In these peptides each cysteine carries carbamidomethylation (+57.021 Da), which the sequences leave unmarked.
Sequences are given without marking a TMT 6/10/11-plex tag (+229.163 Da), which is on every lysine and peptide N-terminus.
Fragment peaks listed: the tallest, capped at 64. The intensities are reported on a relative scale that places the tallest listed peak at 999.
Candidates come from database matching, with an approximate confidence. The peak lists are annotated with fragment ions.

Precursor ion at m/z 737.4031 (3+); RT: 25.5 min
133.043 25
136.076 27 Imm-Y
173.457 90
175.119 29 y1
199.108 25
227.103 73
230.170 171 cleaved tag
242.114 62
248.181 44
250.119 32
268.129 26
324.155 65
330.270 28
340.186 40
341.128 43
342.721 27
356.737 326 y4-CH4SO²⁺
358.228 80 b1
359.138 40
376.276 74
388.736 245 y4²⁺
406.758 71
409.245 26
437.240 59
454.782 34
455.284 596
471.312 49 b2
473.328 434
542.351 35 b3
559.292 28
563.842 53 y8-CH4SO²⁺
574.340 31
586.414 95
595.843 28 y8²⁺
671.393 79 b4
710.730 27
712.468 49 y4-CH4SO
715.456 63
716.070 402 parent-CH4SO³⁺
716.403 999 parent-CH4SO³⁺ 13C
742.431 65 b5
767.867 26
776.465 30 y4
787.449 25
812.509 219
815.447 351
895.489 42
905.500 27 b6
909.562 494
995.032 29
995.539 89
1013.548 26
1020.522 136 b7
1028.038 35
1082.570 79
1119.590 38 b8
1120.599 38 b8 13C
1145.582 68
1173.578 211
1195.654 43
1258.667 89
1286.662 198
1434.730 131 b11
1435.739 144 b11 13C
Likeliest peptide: QIAEAYDVLSDPM[Oxidation]KR [0.90]
Modifications: oxidation on M13
Theoretical neutral mass: 2209.1818 Da
Precursor mass error: +2.5 ppm
Share of listed intensity explained: 43%
Bond coverage: 10 of 14
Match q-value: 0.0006
From protein: DnaJ homolog subfamily B member 13 (DNAJB13, P59910)
Precursor neutral mass: 2209.187 Da

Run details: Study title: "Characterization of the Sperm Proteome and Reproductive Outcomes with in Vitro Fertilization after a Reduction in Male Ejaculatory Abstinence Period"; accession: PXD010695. Sample origin: Homo sapiens. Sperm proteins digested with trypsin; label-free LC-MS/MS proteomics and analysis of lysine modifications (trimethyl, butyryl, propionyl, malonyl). Recorded for this sample: material: sperm from semen; clinical group: normal. Protease: trypsin. Acquisition: HCD on Orbitrap Fusion.